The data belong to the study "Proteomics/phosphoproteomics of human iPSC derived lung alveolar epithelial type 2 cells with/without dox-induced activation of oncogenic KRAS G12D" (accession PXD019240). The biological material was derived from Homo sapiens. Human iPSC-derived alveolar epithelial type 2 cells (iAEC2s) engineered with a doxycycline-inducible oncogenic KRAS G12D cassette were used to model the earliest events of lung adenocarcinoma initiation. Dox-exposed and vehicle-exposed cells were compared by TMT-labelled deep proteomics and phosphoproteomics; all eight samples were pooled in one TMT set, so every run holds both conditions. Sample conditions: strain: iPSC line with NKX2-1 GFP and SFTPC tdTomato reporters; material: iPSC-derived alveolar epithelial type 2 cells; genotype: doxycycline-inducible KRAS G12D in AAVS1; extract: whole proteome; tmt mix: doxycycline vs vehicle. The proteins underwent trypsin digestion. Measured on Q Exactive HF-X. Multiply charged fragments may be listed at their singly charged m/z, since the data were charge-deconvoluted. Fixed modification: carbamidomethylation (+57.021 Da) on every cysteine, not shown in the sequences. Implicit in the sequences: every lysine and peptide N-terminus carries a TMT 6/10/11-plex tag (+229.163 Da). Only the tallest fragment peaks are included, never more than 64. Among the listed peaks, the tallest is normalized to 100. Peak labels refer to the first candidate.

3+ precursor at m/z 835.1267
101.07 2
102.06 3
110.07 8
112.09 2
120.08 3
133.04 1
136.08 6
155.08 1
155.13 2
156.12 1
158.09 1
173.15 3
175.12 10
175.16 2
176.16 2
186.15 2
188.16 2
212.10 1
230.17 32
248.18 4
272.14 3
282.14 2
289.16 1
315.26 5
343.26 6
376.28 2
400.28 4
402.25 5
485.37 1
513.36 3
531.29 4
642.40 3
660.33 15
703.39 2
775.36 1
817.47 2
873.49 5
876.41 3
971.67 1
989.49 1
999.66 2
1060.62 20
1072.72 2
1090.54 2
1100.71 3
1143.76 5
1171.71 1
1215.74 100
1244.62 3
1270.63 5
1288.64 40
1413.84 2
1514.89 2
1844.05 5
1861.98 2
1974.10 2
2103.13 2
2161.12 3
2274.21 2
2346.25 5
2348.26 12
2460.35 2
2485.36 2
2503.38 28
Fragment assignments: y1 = 175.12 | y2 = 289.16 | y3 = 402.25 | y4 = 531.29 | y5 = 660.33 | y6 = 775.36 | y7 = 876.41 | y8 = 989.49 | y9 = 1090.54 | y11 = 1288.64 | y14 = 1861.98 | y17 = 2161.12 | b1 = 343.26 | b2 = 400.28 | b3 = 513.36 | b4 = 642.40 | b5 = 999.66 | b6 = 1100.71 | b7 = 1215.74 | b9 = 1413.84 | b10 = 1514.89 | b13 = 1844.05 | y1-NH3 = 158.09 | y2-NH3 = 272.14 | y11-H2O = 1270.63 | a1 = 315.26 | a3 = 485.37 | a5 = 971.67 | a6 = 1072.72 | precursor = 2503.38 | internal EKTD = 703.39 | immonium E = 102.06 | immonium R-NH3 = 112.09 | tag ion = 230.17
Possible identities:
1. LGIEKTDPTTLTDEEINR - very strong
PTMs: only the fixed ones | Molecular formula: C102[13C]8H185N25[15N]2O38 | Share of listed intensity explained: 74% | Bonds covered: 16 of 17 | Neutral mass: 2502.358 Da